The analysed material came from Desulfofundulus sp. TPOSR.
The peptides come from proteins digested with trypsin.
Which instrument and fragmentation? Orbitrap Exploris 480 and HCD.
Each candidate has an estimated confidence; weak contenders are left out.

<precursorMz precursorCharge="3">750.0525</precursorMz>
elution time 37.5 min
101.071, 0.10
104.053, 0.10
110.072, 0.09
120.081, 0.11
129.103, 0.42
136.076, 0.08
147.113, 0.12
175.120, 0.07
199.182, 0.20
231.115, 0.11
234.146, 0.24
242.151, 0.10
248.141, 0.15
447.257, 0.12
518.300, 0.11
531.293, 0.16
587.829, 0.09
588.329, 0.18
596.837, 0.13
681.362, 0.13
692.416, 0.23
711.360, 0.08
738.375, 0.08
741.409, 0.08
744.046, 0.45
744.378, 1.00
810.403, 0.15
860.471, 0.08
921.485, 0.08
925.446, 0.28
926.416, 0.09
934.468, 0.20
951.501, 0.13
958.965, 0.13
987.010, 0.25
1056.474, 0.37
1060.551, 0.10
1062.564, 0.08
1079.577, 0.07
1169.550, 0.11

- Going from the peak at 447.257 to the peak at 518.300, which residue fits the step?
  gap=71.043; residue=alanine (A); residue mass=71.037

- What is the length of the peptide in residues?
  Residue count: 19.

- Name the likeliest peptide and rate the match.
  QFMFRLQKIMDEYAGGVSK
Reliability: 99%

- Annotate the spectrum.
  p-NH3+++ 744.378
p-H2O+++ 744.046
y1-H2O 129.103
y10 1056.474
y17++ 987.010
y2 234.146
b7-NH3 934.468
b9-NH3++ 588.329
b8-H2O++ 531.293
y8 810.403
a2 248.141
b9++ 596.837
y7 681.362
b7 951.501
y5 447.257
y1 147.113
F immonium 120.081
y11 1169.550
y6 518.300
M immonium 104.053
y18++ 1060.551
a1 101.071
internal LQ 242.151
b9-H2O++ 587.829
y16++ 921.485
b11-NH3++ 711.360
b8-NH3 1062.564
Y immonium 136.076
b8 1079.577